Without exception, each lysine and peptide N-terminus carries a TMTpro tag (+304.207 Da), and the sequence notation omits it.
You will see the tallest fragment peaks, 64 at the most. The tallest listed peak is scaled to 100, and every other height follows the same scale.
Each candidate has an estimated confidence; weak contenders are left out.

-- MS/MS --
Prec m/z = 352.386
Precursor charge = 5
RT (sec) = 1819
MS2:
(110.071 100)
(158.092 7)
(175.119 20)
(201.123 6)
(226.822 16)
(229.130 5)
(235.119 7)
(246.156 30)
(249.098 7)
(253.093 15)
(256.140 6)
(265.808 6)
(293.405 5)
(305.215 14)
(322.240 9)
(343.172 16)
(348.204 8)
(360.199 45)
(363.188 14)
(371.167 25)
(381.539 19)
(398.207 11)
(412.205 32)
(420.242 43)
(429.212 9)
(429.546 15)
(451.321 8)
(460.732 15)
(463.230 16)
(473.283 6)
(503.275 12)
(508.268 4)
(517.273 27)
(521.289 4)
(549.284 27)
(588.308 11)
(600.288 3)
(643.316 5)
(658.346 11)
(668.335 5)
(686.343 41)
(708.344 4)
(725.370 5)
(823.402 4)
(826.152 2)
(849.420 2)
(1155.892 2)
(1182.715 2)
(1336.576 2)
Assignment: DEHHPLHDLNAR (prob. 99%)
Chemical formula: C69[13C]7H117N23[15N]2O23 | Calculated mass: 1756.8930 Da | Explained intensity: 78% | Backbone bonds with an ion: 11 of 11 | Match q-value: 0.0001 | Protein match: NADH dehydrogenase I chain M (nuoM, Q6MGN7) | Residues: 447-458 | Species: Bdellovibrio bacteriovorus | Order not fixed by the main ion series: none
Peak identities: 110.07 = imm(H); 360.20 = y3+; 420.24 = b1+; 686.34 = b3+; 412.21 = b4++; 246.16 = y2+; 517.27 = b6++; 549.28 = b2+; 175.12 = y1+; 463.23 = PLHD internal; 343.17 = y3-NH3+; 460.73 = b5++; 253.09 = HD internal; 363.19 = y6++; 305.22 = tag ion; 658.35 = a3+; 588.31 = y5+; 429.21 = b8+++; 348.20 = HPL internal; 235.12 = HP internal; 158.09 = y1-NH3+; 473.28 = y4+; 725.37 = y6+; 643.32 = b8++; 229.13 = y2-NH3+; 668.34 = b3-H2O+; 521.29 = a2+; 823.40 = b4+; 508.27 = b6-H2O++; 708.34 = y6-NH3+

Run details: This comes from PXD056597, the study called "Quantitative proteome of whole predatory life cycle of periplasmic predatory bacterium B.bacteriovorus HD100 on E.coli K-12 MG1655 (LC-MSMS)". The sample comes from Bdellovibrio bacteriovorus HD100. The sample: strain: HD100 and K-12 MG1655; material: cell pellet; genotype: wild type; medium: Ca/HEPES buffer. The proteins underwent trypsin digestion. Mass spectrometer used: Orbitrap Fusion Lumos.